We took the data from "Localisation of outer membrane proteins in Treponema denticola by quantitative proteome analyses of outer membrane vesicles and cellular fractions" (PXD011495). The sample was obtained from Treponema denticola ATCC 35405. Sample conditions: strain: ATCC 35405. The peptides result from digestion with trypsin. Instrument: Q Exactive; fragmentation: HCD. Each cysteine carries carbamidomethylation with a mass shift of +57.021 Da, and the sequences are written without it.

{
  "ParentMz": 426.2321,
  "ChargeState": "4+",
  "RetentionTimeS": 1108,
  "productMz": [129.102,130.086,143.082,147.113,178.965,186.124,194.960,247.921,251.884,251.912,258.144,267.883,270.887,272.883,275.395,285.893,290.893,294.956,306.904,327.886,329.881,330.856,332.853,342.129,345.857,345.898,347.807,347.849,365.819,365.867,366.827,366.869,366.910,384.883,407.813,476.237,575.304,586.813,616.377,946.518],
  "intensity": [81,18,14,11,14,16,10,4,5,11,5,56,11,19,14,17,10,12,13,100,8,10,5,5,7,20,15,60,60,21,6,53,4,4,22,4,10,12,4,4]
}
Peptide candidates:
1. AATTGKPEDKKVAEEK | 90%
Modifications: none
Chemical formula: C72H124N20O27
Monoisotopic mass: 1700.8945 Da
Share of listed intensity explained: 21%
Bond coverage: 6 of 15
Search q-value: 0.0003
Precursor neutral mass: 1700.899 Da
Ion assignments: 129.102: y1-H2O, 130.086: y1-NH3, 143.082: b2, 147.113: y1, 258.144: y2-H2O, 476.237: y4, 575.304: y5, 586.813: y10²⁺, 946.518: y8